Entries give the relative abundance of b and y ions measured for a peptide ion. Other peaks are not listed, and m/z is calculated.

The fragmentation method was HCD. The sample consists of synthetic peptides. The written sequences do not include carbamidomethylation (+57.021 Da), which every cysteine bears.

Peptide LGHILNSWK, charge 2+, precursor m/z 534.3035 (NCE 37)
mz 308.172 I 100 label b(3)
mz 760.435 I 53 label y(6)
mz 647.351 I 52 label y(5)
mz 147.113 I 44 label y(1)
mz 449.251 I 40 label y(7)²⁺
mz 333.192 I 29 label y(2)
mz 534.267 I 23 label y(4)
mz 421.256 I 21 label b(4)
mz 420.224 I 20 label y(3)
mz 477.761 I 20 label y(8)²⁺
mz 534.340 I 11 label b(5)
mz 735.415 I 8 label b(7)
mz 954.516 I 7 label y(8)
mz 897.494 I 4 label y(7)
mz 171.113 I 1 label b(2)

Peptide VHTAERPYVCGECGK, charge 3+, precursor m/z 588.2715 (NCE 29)
mz 763.840 I 100 label y(13)²⁺
mz 237.135 I 34 label b(2)
mz 713.316 I 19 label y(12)²⁺
mz 364.165 I 12 label y(3)
mz 204.134 I 9 label y(2)
mz 147.113 I 6 label y(1)
mz 550.229 I 5 label y(5)
mz 710.260 I 4 label y(6)
mz 338.182 I 3 label b(3)
mz 493.208 I 3 label y(4)
mz 677.798 I 3 label y(11)²⁺
mz 613.276 I 2 label y(10)²⁺
mz 700.325 I 2 label b(12)²⁺
mz 809.328 I 2 label y(7)
mz 832.369 I 2 label y(14)²⁺
mz 1069.444 I 2 label y(9)
mz 808.851 I 1 label b(14)²⁺

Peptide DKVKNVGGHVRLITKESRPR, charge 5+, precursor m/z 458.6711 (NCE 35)
mz 535.981 I 100 label y(14)³⁺
mz 258.156 I 43 label y(4)²⁺
mz 569.004 I 31 label y(15)³⁺
mz 607.018 I 28 label y(16)³⁺
mz 516.974 I 19 label y(13)³⁺
mz 175.119 I 9 label y(1)
mz 244.129 I 9 label b(2)
mz 343.198 I 7 label b(3)
mz 452.281 I 6 label y(11)³⁺
mz 497.967 I 6 label y(12)³⁺
mz 272.172 I 5 label y(2)
mz 437.249 I 5 label y(7)²⁺
mz 649.717 I 5 label y(17)³⁺
mz 293.171 I 3 label b(5)²⁺
mz 471.293 I 3 label b(4)
mz 515.305 I 3 label y(4)
mz 550.333 I 3 label y(9)²⁺
mz 585.336 I 3 label b(5)
mz 803.468 I 3 label y(14)²⁺
mz 367.224 I 2 label y(9)³⁺
mz 386.725 I 2 label y(6)²⁺
mz 592.348 I 2 label b(16)³⁺
mz 322.677 I 1 label y(5)²⁺
mz 342.706 I 1 label b(6)²⁺
mz 774.958 I 1 label y(13)²⁺

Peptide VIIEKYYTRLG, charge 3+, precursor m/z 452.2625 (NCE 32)
mz 772.399 I 100 label y(6)
mz 609.336 I 66 label y(5)
mz 450.751 I 45 label y(7)²⁺
mz 900.494 I 38 label y(7)
mz 571.814 I 34 label y(9)²⁺
mz 1029.536 I 24 label y(8)
mz 446.272 I 23 label y(4)
mz 515.272 I 17 label y(8)²⁺
mz 213.160 I 16 label b(2)
mz 628.356 I 16 label y(10)²⁺
mz 345.224 I 5 label y(3)
mz 189.123 I 1 label y(2)
mz 1142.620 I 1 label y(9)

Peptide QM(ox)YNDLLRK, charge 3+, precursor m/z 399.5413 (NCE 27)
mz 461.261 I 100 label y(7)²⁺
mz 416.298 I 80 label y(3)
mz 265.195 I 44 label y(4)²⁺
mz 379.730 I 29 label y(6)²⁺
mz 529.382 I 23 label y(4)
mz 644.409 I 21 label y(5)
mz 303.214 I 14 label y(2)
mz 758.452 I 11 label y(6)
mz 322.708 I 10 label y(5)²⁺
mz 534.779 I 8 label y(8)²⁺
mz 147.113 I 7 label y(1)
mz 208.653 I 5 label y(3)²⁺
mz 525.755 I 5 label b(8)²⁺
mz 668.234 I 5 label b(5)
mz 276.101 I 3 label b(2)
mz 553.208 I 3 label b(4)
mz 439.165 I 1 label b(3)